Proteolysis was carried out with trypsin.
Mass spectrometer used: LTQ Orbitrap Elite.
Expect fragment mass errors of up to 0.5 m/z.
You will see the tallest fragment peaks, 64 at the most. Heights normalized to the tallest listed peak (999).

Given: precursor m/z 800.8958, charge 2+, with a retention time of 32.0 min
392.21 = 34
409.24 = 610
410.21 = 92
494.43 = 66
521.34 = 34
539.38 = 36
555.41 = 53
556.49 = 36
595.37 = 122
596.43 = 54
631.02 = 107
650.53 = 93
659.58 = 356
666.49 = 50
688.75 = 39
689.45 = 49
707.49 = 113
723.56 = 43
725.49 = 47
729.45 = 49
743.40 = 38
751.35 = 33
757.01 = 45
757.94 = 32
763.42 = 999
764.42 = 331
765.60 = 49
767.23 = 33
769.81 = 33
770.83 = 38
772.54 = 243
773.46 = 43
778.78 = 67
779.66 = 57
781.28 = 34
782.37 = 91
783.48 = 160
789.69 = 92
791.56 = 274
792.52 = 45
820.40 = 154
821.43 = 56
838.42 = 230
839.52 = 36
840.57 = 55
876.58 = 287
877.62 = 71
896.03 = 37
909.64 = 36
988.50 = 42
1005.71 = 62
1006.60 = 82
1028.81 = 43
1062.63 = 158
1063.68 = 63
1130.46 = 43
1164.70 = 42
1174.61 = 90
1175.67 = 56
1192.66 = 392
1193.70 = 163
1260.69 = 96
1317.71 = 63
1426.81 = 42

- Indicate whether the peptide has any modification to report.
  No reportable modification.

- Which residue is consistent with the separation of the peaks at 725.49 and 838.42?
  Spacing 112.93 -> leucine or isoleucine (L/I), residue mass 113.08.

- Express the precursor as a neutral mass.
  1599.777 Da; that is (m/z − 1.00728) times 2.

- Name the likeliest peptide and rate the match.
  GPEGPTGELPAWPHR (almost certain, 99%)

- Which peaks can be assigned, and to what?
  409.24 y3
595.37 y4
666.49 y5
763.42 y6
876.58 y7
1005.71 y8
1062.63 y9
1260.69 y11
631.02 y11++
1317.71 y12
659.58 y12++
772.54 y14++
539.38 b6
725.49 b8
838.42 b9
1006.60 b11
1192.66 b12
1426.81 b14
392.21 y3-NH3
650.53 y12-H2O++
521.34 b6-H2O
707.49 b8-H2O
820.40 b9-H2O
1174.61 b12-H2O
1164.70 a12
764.42 y6 M+1
821.43 b9-H2O M+1
839.52 b9 M+1
877.62 y7 M+1
1063.68 y9 M+1
1175.67 b12-H2O M+1
1193.70 b12 M+1

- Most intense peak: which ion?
  The ion y6 accounts for m/z 763.42: the last 6 residues (PAWPHR), charge 1+.